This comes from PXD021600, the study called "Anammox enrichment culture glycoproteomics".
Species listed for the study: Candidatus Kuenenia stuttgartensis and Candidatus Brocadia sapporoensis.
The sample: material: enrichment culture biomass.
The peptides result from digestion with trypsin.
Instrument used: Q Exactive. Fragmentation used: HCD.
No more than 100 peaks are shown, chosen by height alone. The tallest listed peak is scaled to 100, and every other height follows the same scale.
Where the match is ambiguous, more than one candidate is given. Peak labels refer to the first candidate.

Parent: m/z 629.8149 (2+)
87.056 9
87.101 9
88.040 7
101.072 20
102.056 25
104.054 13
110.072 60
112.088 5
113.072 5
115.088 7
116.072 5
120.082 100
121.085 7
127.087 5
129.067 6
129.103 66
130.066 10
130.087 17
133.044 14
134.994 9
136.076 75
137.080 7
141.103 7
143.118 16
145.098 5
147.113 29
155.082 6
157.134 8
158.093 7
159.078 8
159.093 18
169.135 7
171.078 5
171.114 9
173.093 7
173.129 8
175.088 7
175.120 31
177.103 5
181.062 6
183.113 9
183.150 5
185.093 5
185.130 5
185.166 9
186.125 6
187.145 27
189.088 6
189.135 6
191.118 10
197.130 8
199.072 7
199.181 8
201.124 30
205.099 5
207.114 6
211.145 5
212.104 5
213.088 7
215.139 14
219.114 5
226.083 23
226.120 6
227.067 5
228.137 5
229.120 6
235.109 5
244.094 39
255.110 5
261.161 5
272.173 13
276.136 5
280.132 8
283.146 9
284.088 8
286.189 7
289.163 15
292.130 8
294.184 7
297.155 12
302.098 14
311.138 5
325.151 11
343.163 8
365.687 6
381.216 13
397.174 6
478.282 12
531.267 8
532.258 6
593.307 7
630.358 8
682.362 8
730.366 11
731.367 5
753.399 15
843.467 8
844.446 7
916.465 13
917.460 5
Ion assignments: 147.113 y1, 294.184 y2, 381.216 y3, 682.362 y6, 753.399 y7, 916.465 y8, 244.094 b2, 343.163 b3, 129.103 y1-H2O, 130.087 y1-NH3, 226.083 b2-H2O, 227.067 b2-NH3, 325.151 b3-H2O, 102.056 a1, 292.130 int. YAG, 87.056 immonium N, 104.054 immonium M, 120.082 immonium F, 136.076 immonium Y, 121.085 immonium F M+1, 137.080 immonium Y M+1
Candidate sequences:
1) ENVYAGMLSFK (prob. 99%)
Molecular formula: C57H87N13O17S | Precursor error: +7.1 ppm | Share of listed intensity explained: 41% | Neutral mass: 1257.615 Da | Cleavage: one end was not made by the enzyme | Residues whose order the peaks leave open: E1-N2, G6-L8